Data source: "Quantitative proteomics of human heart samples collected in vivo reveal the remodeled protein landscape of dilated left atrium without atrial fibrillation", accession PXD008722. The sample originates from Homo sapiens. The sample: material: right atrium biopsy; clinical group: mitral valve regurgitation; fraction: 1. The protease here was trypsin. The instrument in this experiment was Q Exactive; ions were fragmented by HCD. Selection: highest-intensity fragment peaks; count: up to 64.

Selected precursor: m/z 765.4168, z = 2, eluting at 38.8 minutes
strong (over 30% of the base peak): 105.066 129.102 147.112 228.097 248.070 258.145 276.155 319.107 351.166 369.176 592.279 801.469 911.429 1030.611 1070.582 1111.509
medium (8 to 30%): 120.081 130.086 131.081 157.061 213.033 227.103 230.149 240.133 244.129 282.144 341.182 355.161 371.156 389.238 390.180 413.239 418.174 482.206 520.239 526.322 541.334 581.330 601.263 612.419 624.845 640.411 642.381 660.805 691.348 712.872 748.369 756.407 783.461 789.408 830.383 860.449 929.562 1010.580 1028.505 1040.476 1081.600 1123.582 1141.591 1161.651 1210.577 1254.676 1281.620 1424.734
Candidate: [Gln->pyro-Glu]-QVASMTKPTTIIEK - secure
Modifications: cyclisation to pyroglutamate on the N-terminus
Formula: C67H116N16O22S
Calculated monoisotopic mass: 1528.8171 Da
Precursor error: +1.3 ppm
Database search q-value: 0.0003
Source protein: Fatty acid-binding protein, heart (FABP3, P05413)
Protein positions: 32-45
Stretches of unproven order: Q1-A3, P8-T10
Annotated peaks: 129.102 [y1-18], 130.086 [y1-17], 147.112 [y1], 258.145 [y2-18], 276.155 [y2], 282.144 [b3], 341.182 [a4], 351.166 [b4-18], 369.176 [b4], 389.238 [y3], 413.239 [int. PTTI], 482.206 [b5-18], 526.322 [int. PTTII], 581.330 [y10(2+)], 601.263 [b6], 624.845 [y11(2+)], 756.407 [p-18(2+)], 783.461 [y7-18], 801.469 [y7], 929.562 [y8], 1028.505 [b10], 1030.611 [y9], 1123.582 [b11-18], 1141.591 [b11], 1161.651 [y10], 1254.676 [b12]